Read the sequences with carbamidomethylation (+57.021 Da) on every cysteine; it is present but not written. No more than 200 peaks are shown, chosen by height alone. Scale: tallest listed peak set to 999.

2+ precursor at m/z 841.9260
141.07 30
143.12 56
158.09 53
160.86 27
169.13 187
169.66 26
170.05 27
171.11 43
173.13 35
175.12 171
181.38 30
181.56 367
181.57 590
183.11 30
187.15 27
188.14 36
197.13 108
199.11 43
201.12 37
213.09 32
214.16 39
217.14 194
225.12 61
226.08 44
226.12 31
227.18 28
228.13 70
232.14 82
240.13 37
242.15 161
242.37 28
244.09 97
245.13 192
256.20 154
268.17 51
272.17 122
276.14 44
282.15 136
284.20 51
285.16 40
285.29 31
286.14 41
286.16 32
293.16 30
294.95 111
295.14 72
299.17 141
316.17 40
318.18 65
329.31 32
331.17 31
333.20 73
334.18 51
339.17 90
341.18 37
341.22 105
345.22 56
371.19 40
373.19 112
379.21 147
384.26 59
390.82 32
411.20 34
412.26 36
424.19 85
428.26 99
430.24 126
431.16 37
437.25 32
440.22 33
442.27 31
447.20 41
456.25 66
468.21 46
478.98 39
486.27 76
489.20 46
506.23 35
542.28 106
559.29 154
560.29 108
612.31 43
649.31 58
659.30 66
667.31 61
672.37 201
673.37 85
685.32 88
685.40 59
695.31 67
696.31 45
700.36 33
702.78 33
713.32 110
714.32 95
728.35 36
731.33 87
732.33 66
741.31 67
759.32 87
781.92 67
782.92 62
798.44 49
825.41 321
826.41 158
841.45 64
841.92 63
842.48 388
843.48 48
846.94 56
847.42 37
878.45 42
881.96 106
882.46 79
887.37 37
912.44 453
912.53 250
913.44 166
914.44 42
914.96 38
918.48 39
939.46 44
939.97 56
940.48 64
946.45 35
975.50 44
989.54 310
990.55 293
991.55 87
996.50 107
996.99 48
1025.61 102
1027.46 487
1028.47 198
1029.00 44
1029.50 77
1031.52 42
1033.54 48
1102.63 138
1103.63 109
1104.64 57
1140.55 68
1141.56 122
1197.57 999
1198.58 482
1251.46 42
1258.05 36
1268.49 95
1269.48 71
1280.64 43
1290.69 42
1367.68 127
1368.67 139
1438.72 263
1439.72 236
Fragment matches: y10 at 1197.57 | y8 at 1027.46 | y10 13C at 1198.58 | y7 at 912.44 | y6 at 825.41 | y12 at 1438.72 | y12 13C at 1439.72 | y8 13C at 1028.47 | a2 at 217.14 | b2 at 245.13 | y1 at 175.12 | y7 13C at 913.44 | y6 13C at 826.41 | y3 at 379.21 | AK(ac)G internal at 299.17 | y11 13C at 1368.67 | y11 at 1367.68 | MAK(ac) internal at 373.19 | y4 at 542.28 | K(ac)GI internal at 341.22 | y2 at 232.14 | b4 at 486.27 | y9 at 1140.55 | K(ac)GID internal at 456.25 | precursor(2+) at 841.92 | immonium K(ac) at 143.12 | y1-NH3 at 158.09 | y7 13C2 at 914.44 | PWY internal at 447.20 | GID internal at 286.14 | b3 at 316.17 | y5 at 728.35 | AK(ac)GI internal at 412.26
Candidate: LMAK(ac)GIDSPWYFGR (99%)
Calculated monoisotopic mass: 1681.8286 Da | Protein match: Sterol esterase 2 (YEH2, Q07950) | Organism: Saccharomyces cerevisiae | Residues whose order the peaks leave open: L1-M2

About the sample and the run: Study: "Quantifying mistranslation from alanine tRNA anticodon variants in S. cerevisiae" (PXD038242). Sample species: Saccharomyces cerevisiae. Recorded for this sample: material: cells; medium: medium lacking leucine and uracil. For digestion, trypsin was used. MS instrument: Orbitrap Eclipse | fragmentation: HCD.